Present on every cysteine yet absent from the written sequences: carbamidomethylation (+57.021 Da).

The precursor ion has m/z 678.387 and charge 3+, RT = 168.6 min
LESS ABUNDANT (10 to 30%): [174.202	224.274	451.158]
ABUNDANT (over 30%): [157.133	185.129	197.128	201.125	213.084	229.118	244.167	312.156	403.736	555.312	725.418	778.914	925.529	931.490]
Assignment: VEVNWLIALAQAGLPDVPK
Confidence: 90%
Mods: none | Elemental formula: C95H153N23O26 | Calculated monoisotopic mass: 2032.1357 Da | Source protein: Adenylosuccinate lyase (purB, Q1LJ47) | Residues: 42-60 | Organism: Cupriavidus metallidurans | Measured neutral mass: 2032.139 Da
Explained peaks:
  244.167 y2 +PK
  555.312 y5 +PDV
  725.418 y7 +GL
  229.118 b2 +VE
  201.125 a2
  157.133 internal IA-28
  185.129 internal IA
  197.128 internal VP
  312.156 internal PDV

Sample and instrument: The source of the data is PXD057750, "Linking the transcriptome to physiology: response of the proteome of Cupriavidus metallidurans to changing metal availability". Species sampled: Cupriavidus metallidurans CH34. Conditions of this sample: medium: Tris-buffered mineral salt medium with sodium gluconate. The digestion used trypsin. Fragment spectra were generated by HCD and measured on Orbitrap Exploris 480.